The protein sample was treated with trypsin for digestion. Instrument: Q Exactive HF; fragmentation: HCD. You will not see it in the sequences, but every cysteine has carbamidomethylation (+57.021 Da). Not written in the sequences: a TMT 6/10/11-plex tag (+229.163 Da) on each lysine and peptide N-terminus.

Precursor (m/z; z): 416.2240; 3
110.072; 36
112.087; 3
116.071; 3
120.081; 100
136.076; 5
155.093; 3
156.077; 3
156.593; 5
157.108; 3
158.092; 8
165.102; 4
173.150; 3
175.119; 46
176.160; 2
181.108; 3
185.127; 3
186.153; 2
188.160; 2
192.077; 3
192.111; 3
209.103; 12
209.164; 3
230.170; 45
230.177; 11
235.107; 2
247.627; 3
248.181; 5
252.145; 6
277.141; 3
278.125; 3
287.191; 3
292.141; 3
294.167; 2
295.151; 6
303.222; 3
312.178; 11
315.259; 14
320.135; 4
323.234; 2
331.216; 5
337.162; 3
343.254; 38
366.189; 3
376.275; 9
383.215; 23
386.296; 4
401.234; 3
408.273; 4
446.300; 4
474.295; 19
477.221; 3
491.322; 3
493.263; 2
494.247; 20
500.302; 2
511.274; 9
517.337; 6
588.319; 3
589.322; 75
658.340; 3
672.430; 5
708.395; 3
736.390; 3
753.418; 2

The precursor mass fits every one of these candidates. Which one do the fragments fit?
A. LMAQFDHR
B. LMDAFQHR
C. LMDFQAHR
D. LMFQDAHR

Option C. How many b and y ions match? 5 for A, 7 for B, 11 for C and 7 for D.

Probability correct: 99%
Assigned peaks:
110.072 immonium H
112.087 immonium R-NH3
120.081 immonium F
156.593 y2 2+
157.108 y1-H2O
158.092 y1-NH3
175.119 y1
181.108 int. AH-CO
192.111 y3 2+
209.103 int. AH
230.170 cleaved tag
247.627 y4-NH3 2+
294.167 y2-H2O
295.151 y2-NH3
312.178 y2
315.259 a1
337.162 int. QAH
343.254 b1
366.189 y3-NH3
383.215 y3
446.300 a2
474.295 b2
493.263 y4-H2O
494.247 y4-NH3
511.274 y4
589.322 b3
658.340 y5
708.395 a4
736.390 b4